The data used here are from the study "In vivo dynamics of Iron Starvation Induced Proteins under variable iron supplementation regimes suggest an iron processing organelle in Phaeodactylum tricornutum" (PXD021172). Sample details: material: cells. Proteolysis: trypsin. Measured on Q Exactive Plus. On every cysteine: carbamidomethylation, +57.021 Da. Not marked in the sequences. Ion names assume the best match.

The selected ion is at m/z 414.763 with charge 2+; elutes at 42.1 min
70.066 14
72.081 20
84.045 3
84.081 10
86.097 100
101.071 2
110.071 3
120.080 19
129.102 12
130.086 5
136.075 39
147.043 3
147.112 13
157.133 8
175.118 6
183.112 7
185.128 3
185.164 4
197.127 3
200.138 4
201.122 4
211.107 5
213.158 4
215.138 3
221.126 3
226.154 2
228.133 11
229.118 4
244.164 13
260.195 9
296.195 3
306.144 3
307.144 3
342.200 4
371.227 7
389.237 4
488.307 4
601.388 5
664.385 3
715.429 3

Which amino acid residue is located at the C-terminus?
Lysine (K).

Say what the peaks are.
[(147.112, "y1"), (260.195, "y2"), (389.237, "y3"), (488.307, "y4"), (601.388, "y5"), (715.429, "y6"), (228.133, "b2"), (129.102, "y1-18"), (130.086, "y1-17"), (371.227, "y3-18"), (211.107, "b2-17"), (200.138, "a2"), (185.164, "internal LV-28"), (201.122, "internal VE-28"), (213.158, "internal LV"), (229.118, "internal VE"), (342.200, "internal LVE"), (72.081, "Imm-V"), (84.045, "Imm-E-18"), (84.081, "Imm-K-17"), (86.097, "Imm-L/I")]

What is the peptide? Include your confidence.
1. LNLVELK: firm

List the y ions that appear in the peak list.
y1, y2, y3, y4, y5 and y6.

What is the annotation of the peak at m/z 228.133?
The peak at m/z 228.133 is the ion b2, which here means the first 2 residues (LN), charge 1+.

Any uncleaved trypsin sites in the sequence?
No missed sites.